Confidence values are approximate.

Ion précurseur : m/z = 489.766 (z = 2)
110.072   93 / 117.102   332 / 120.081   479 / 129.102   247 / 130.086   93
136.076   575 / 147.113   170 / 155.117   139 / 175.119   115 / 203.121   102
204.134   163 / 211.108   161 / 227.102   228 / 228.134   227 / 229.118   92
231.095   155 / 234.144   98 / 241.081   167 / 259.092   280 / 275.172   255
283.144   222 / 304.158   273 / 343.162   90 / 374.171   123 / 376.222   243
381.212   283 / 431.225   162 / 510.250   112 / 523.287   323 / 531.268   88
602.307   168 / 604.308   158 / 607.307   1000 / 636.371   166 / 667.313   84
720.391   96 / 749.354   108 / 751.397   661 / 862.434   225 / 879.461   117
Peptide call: VQDIFTAGK
Certainty: 99%
Modifications: none | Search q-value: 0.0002 | From protein: Large neutral amino acids transporter small subunit 2 (Slc7a8, Q9QXW9) | Residues: 185-193 | Precursor neutral mass: 977.517 Da | Residues whose order the peaks leave open: none
Annotation: 120.081 [F immonium] | 129.102 [y1-H2O] | 130.086 [y1-NH3] | 147.113 [y1] | 204.134 [y2] | 211.108 [b2-NH3] | 228.134 [b2] | 275.172 [y3] | 343.162 [b3] | 376.222 [y4] | 431.225 [y8-H2O++] | 523.287 [y5] | 636.371 [y6] | 751.397 [y7] | 862.434 [y8-NH3] | 879.461 [y8]

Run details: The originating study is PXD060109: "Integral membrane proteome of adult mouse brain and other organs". Organism of origin: Mus musculus. Sample conditions: genotype: wild type; material: kidney; extract: integral membrane fraction (carbonate-extracted); time: adult. Enzyme used for proteolysis: trypsin.